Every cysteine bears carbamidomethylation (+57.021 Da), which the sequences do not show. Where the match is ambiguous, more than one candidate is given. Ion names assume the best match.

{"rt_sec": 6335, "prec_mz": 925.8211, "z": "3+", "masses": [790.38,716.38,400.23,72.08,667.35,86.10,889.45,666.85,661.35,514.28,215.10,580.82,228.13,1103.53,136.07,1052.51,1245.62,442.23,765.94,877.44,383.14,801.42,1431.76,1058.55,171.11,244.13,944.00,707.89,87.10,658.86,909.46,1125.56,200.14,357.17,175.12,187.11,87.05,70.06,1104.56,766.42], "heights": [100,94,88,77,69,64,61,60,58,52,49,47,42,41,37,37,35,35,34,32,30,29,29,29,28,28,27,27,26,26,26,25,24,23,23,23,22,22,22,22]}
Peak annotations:
ion	m/z
y1+	175.12
y3+	400.23
y4+	514.28
y5+	661.35
y6+	790.38
y7+	889.45
y9+	1103.53
y11+	1245.62
b2+	215.10
b4+	442.23
b10++	580.82
b12++	666.85
b13+	1431.76
b13++	716.38
b15++	801.42
b18++	944.00
a2+	187.11
immonium P	70.06
immonium V	72.08
immonium L/I	86.10
b12++ 13C	667.35
Match: DVLNILHNLQGDVVAADVVEFNPQR, firm
Formula: C122H195N35O39
Mass error: +2.3 ppm
Bonds covered: 14 of 24
Protein match: arginase (L484_025588, W9RJ66)
Location: 292-316
Observed mass: 2774.441 Da
Order taken from the database: D1-V2, L3-N4, I5-Q10, G11-D12, D17-V18, P23-Q24

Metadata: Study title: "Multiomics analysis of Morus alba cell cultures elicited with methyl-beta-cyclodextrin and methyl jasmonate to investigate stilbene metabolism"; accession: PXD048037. The biological material was derived from Morus alba. Sample details: material: suspension culture cells; extract: total protein, phenol extraction, tryptic digest; treatment: control (unelicited); time: 24 h. Enzyme used for proteolysis: trypsin. Instrument used: 6550 iFunnel Q-TOF LC/MS. Fragmentation used: CID.